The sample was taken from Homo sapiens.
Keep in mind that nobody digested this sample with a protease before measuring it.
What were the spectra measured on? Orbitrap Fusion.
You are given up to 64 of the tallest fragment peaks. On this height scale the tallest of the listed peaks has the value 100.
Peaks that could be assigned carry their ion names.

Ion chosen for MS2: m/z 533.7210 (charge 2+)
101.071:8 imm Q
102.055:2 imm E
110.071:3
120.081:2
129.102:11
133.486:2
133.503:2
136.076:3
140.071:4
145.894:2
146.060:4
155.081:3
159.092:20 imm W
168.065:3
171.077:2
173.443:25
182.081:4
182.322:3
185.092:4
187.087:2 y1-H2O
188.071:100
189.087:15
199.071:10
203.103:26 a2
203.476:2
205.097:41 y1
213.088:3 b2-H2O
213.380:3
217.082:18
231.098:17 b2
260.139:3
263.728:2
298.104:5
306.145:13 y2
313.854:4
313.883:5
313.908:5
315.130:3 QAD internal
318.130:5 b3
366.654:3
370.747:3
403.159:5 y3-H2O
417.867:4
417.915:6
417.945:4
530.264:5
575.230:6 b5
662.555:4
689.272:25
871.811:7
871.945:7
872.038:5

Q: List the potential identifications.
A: TESEQADTW (0.99)

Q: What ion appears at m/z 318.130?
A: Identity of m/z 318.130: b3 - the first 3 residues (TES), charge 1+.